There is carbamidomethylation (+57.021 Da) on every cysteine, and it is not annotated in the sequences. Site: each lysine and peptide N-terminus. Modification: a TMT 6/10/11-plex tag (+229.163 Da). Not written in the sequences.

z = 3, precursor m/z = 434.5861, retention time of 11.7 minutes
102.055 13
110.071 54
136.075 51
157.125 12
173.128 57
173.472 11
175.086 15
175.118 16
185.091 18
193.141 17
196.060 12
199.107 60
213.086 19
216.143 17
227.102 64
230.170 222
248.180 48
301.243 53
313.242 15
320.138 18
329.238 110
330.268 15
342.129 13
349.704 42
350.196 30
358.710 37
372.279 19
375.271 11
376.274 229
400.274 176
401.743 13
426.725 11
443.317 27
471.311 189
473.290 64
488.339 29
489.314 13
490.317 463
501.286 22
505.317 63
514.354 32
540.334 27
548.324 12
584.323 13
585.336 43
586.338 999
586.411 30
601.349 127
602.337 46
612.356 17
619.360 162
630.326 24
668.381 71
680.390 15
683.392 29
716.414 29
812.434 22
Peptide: VAADPENK 99%
Modified residues: only the fixed ones | Formula: C51[13C]8H98N12[15N]2O18 | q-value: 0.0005 | Source protein: NIPSNAP domain-containing protein (CTHT_0010700, G0S0N9) | Order taken from the database: none
Interpreted peaks: 586.338 -> b4; 490.317 -> y2; 376.274 -> y1; 230.170 -> tag ion; 471.311 -> b3; 400.274 -> b2; 619.360 -> y3; 601.349 -> y3-H2O; 329.238 -> b1; 227.102 -> int. PE; 473.290 -> y2-NH3; 199.107 -> int. PE-CO; 301.243 -> a1; 602.337 -> y3-NH3; 349.704 -> y4-H2O²⁺; 358.710 -> y4²⁺; 350.196 -> y4-NH3²⁺; 683.392 -> b5; 716.414 -> y4; 443.317 -> a3; 812.434 -> b6; 372.279 -> a2; 213.086 -> int. DP; 185.091 -> int. DP-CO; 342.129 -> int. DPE; 102.055 -> imm(E)

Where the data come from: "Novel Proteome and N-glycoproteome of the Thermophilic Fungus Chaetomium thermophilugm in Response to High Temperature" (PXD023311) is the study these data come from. The sample comes from Thermochaetoides thermophila. The peptides come from proteins digested with trypsin. Acquisition: HCD on Q Exactive Plus.